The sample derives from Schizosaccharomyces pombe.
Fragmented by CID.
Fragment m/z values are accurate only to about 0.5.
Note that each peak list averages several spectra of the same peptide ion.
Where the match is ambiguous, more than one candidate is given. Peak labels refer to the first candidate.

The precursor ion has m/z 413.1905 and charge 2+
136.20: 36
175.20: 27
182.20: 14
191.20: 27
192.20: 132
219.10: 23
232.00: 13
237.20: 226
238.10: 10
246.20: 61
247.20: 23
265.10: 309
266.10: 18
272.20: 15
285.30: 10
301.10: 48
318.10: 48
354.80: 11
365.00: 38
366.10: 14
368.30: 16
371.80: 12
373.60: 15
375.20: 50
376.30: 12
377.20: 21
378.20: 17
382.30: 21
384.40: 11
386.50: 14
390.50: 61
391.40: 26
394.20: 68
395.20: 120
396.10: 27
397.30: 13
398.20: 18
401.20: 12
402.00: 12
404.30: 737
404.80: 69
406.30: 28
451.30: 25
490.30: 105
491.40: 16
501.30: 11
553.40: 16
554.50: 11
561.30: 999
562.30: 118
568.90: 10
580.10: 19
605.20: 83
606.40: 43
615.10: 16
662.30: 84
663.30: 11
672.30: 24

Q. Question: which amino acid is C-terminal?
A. The residue is arginine (R).

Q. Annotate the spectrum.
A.
175.20: y1+ +R
246.20: y2+ +A
375.20: y3+ +E
490.30: y4+ +D
561.30: y5+ +A
662.30: y6+ +T
265.10: b2+ +YT
451.30: b4+ +AD
318.10: b3-H2O+
237.20: a2+
404.30: precursor-H2O++
376.30: y3+ isotope
491.40: y4+ isotope
562.30: y5+ isotope
663.30: y6+ isotope

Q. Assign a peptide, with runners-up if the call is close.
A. YTADEAR - very strong

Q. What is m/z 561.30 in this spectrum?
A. m/z 561.30 is identified as y5+, representing the last 5 residues (ADEAR), charge 1+.

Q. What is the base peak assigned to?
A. The ion observed at m/z 561.30 is y5+. It represents the last 5 residues (ADEAR), charge 1+.

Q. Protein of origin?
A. Eukaryotic translation initiation factor 1A (tif11, P55877), residues 95 to 101.

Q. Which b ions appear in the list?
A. b2 and b4.